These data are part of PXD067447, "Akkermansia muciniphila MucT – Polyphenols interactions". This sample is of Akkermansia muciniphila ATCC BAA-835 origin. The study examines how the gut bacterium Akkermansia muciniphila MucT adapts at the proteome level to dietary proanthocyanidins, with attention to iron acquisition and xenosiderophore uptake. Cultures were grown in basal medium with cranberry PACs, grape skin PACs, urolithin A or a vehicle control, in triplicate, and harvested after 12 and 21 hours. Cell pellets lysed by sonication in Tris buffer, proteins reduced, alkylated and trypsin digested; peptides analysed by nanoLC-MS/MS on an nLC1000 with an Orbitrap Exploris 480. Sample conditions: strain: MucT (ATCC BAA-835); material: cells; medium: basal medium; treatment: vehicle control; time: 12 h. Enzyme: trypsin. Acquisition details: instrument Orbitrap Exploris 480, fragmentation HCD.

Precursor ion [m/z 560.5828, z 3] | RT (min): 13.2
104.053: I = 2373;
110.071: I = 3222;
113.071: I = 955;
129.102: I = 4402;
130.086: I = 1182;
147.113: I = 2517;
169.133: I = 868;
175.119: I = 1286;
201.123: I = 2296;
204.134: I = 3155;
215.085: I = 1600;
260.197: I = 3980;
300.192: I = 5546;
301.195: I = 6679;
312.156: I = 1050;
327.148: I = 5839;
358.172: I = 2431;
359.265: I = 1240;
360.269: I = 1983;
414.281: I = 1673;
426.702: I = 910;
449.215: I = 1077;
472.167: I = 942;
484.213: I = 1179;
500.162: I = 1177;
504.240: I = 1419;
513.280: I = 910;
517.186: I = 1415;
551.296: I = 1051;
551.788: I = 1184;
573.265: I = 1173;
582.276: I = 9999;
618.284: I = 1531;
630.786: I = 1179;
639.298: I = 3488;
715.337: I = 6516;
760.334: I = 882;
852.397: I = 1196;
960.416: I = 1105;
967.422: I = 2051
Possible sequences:
  GMT[-18.0106]MNPVDHPNGGGEGK, probability 85%
PTMs: dehydration on T3; Calculated monoisotopic mass: 1678.7192 Da; Precursor error: +4.4 ppm; Bonds covered: 9 of 16; Protein: Large ribosomal subunit protein uL2 (rplB, B2UMT7); Protein's organism: Akkermansia muciniphila; Order taken from the database: G1-M4, P6-V7, G12-E15
Fragment ions: y1 +K at 147.11, y2 +G at 204.13, y6 at 504.24, y7 +N at 618.28, y8 +P at 715.34, y8^2 at 358.17, y9 +H at 852.40, y9^2 at 426.70, y10 +D at 967.42, y10^2 at 484.21, y12^2 +PV at 582.28, y13^2 +N at 639.30, b5 at 517.19, y1-H2O at 129.10, y1-NH3 at 130.09, y12-H2O^2 at 573.27, y13-NH3^2 at 630.79, b5-NH3 at 500.16, MT[-18.0106] internal at 215.09, PVD internal at 312.16, PVDH internal at 449.22, immonium M at 104.05, immonium H at 110.07